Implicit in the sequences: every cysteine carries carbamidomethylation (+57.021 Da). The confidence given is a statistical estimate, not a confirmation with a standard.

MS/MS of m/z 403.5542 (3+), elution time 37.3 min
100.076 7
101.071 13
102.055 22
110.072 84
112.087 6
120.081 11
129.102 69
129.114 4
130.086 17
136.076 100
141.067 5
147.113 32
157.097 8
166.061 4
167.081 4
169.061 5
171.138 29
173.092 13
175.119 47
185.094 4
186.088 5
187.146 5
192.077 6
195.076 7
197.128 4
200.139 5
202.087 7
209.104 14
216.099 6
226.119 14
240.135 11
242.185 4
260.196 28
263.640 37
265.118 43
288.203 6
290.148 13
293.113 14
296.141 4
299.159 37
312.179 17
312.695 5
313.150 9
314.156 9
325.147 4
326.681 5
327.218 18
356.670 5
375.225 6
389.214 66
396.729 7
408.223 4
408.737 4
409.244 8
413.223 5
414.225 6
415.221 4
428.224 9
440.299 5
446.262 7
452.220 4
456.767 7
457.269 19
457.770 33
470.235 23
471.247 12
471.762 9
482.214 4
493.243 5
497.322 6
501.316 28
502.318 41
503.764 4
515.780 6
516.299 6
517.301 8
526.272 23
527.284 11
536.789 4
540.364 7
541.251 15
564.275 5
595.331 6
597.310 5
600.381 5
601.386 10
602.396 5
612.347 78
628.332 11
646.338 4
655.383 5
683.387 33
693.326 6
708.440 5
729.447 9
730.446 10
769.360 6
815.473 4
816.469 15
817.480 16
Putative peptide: RAVLGDAHVDR
Estimated confidence: 99%
Not ruled out: none close
Chemical formula: C50H85N19O16
Precursor error: -1.2 ppm
Backbone bonds with an ion: 8 of 10
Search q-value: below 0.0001
Precursor neutral mass: 1207.641 Da
Order not fixed by the main ion series: R1-V3
Peaks accounted for:
immonium H 110.072
immonium R-NH3 112.087
a1+ 129.114
y1+ 175.119
y4++ 263.640
y2+ 290.148
y5++ 299.159
b3+ 327.218
y6++ 356.670
y3+ 389.214
b4+ 440.299
b5+ 497.322
y4+ 526.272
y5+ 597.310
b6+ 612.347
b7+ 683.387
y7+ 769.360

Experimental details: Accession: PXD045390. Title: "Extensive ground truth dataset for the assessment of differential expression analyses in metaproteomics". Protein digestion was performed with trypsin. Acquired on Orbitrap Exploris 480 with HCD.